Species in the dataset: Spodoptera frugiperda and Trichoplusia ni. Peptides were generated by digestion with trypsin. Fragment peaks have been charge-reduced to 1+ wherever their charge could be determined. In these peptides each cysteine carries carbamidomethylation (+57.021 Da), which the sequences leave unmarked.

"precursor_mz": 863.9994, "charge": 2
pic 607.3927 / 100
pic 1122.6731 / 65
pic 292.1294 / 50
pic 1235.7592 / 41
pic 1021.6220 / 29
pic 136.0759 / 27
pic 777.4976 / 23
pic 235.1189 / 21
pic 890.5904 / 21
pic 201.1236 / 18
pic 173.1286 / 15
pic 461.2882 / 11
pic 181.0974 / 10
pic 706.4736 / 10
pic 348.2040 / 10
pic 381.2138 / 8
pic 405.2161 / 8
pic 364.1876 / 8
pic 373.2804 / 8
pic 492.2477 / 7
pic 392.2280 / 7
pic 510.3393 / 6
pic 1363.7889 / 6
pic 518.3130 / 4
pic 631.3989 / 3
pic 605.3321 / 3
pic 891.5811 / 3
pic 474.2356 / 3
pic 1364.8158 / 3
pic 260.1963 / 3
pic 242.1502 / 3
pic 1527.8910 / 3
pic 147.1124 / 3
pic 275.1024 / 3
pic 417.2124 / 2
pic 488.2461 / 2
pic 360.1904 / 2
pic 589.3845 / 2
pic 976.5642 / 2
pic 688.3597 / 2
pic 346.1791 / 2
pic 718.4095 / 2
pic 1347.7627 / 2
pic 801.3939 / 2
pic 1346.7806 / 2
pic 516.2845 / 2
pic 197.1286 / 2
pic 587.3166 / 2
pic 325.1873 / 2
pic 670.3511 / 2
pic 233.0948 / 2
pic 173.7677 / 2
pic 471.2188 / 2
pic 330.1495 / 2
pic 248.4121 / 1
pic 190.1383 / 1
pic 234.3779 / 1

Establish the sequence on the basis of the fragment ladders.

Precursor at m/z 863.9994 and 2+, hence neutral mass 1725.984 Da.

y ladder (C-terminus first), start = water + proton (19.018):
y1 147.1124: +128.0946 = K
y2 260.1963: +113.0839 = L/I
y3 373.2804: +113.0841 = L/I
y4 510.3393: +137.0589 = H
y5 607.3927: +97.0534 = P
y7 777.4976: +170.1049 = tentatively A + V, or G + L/I, order unknown
y8 890.5904: +113.0928 = L/I
y9 1021.6220: +131.0316 = M
y10 1122.6731: +101.0511 = T
y11 1235.7592: +113.0861 = L/I
Step from the last y ion to MH+: 491.23 = a gap of unknown composition

b fragments, read from the N-terminus, starting with one proton (1.007):
b2 201.1236: +200.1163 = tentatively L/I + S, or T + V, order unknown
b3 364.1876: +163.0640 = Y
b4 492.2477: +128.0601 = Q
b5 605.3321: +113.0844 = L/I

Reading, N- to C-terminus: [gap 200.1163]YQLTML[gap 170.1049]PHLLK (unresolved stretches are given as masses). Mass does not tell L from I, so L stands for either.

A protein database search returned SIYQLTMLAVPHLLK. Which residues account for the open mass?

The gap of 200.1163 is SI, calculated 200.116.
The gap of 170.1049 is AV, calculated 170.106.
Calculated mass 1725.985 Da; observed 1725.984 Da.

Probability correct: 99%
Peak labels:
y1	147.11
y2	260.20
y3	373.28
y4	510.34
y5	607.39
y7	777.50
y8	890.59
y9	1021.62
y10	1122.67
y11	1235.76
b2	201.12
b3	364.19
b4	492.25
b5	605.33
y12-NH3	1346.78
b3-H2O	346.18
b4-H2O	474.24
b5-H2O	587.32
b6-H2O	688.36
a2	173.13
int VP	197.13
int TM	233.09
int PH	235.12
int QL	242.15
int YQ	292.13
int PHL	348.20
int IYQ	405.22
int PHLL	461.29
immonium Y	136.08